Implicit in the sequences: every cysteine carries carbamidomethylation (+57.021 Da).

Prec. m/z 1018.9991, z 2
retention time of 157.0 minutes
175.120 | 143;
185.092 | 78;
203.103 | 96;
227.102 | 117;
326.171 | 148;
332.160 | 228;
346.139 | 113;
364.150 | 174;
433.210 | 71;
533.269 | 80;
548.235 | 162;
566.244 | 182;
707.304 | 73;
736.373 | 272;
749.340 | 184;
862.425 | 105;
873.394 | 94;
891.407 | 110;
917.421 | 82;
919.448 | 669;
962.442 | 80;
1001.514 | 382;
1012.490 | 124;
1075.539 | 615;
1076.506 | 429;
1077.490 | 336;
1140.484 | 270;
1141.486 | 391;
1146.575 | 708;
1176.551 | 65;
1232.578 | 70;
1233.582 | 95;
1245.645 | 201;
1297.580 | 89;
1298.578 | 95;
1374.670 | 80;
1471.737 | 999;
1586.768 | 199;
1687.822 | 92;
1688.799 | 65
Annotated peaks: 1471.74 [y14+] | 1146.58 [y11+] | 1075.54 [y10+] | 736.37 [y14++] | 332.16 [b3-H2O+] | 1245.65 [y12+] | 1586.77 [y15+] | 566.24 [b5+] | 364.15 [internal-FTD] | 548.24 [b5-H2O+] | 326.17 [internal-PEV] | 227.10 [internal-PE] | 346.14 [internal-FTD-H2O] | 891.41 [b8+] | 203.10 [b2+] | 873.39 [b8-H2O+] | 1687.82 [y16+] | 962.44 [b9+] | 185.09 [b2-H2O+] | 433.21 [b4-H2O+]
Call: TTFTDPEVARVGLNETDAT
P(correct): 98%
Mods: none
Formula: C86H137N23O34
Monoisotopic mass: 2035.9698 Da
Measured neutral mass: 2035.984 Da
Specificity: one end was not made by the enzyme

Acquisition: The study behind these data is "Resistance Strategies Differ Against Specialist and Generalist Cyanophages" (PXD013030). Experimental condition: organism: Synechococcus; treatment: cyanophage infection. Protease used: trypsin. Spectra were recorded on Q Exactive using HCD fragmentation.